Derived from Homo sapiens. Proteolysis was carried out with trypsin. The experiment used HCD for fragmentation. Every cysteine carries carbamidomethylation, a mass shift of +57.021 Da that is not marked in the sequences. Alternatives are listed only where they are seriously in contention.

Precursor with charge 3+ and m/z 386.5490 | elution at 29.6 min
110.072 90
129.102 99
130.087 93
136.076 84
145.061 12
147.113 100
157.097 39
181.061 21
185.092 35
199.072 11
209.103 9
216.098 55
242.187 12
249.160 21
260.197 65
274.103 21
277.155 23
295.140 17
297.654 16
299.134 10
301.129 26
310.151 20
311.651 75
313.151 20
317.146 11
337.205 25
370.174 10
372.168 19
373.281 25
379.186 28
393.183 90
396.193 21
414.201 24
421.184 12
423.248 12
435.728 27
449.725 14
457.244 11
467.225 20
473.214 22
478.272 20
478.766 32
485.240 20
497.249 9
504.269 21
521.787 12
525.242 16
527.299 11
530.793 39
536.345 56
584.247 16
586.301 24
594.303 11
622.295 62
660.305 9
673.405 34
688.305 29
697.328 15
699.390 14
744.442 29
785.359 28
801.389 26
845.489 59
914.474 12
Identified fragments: 110.072: H immonium | 129.102: y1-H2O | 130.087: y1-NH3 | 136.076: Y immonium | 147.113: y1 | 157.097: a2 | 185.092: b2 | 209.103: internal AH | 216.098: internal SQ | 242.187: y2-H2O | 249.160: internal YI-CO | 260.197: y2 | 277.155: internal YI | 295.140: b3-H2O | 299.134: internal SQT-H2O | 301.129: internal HY | 310.151: internal TAH | 311.651: b6(2+) | 313.151: b3 | 317.146: internal SQT | 337.205: y5(2+) | 372.168: internal AHY | 373.281: y3 | 393.183: b7(2+) | 414.201: b4 | 423.248: y7(2+) | 449.725: b8(2+) | 457.244: a5 | 467.225: b5-H2O | 473.214: internal TAHY | 478.272: y8-H2O(2+) | 478.766: y8-NH3(2+) | 485.240: b5 | 521.787: y9-H2O(2+) | 527.299: internal HYIL | 530.793: y9(2+) | 536.345: y4 | 594.303: a6 | 622.295: b6 | 673.405: y5 | 744.442: y6 | 785.359: b7 | 845.489: y7
Assignment: PSQTAHYILK
Assignment confidence: 99%
Modified residues: none
Formula: C53H84N14O15
Monoisotopic mass: 1156.6241 Da
Precursor error: +1.0 ppm
Bonds covered: 9 of 9
Protein match: Outer dynein arm-docking complex subunit 4 (ODAD4, Q96NG3)
Location: 267-276
Species: Homo sapiens
Precursor neutral mass: 1156.625 Da
Order not shown by the fragments: none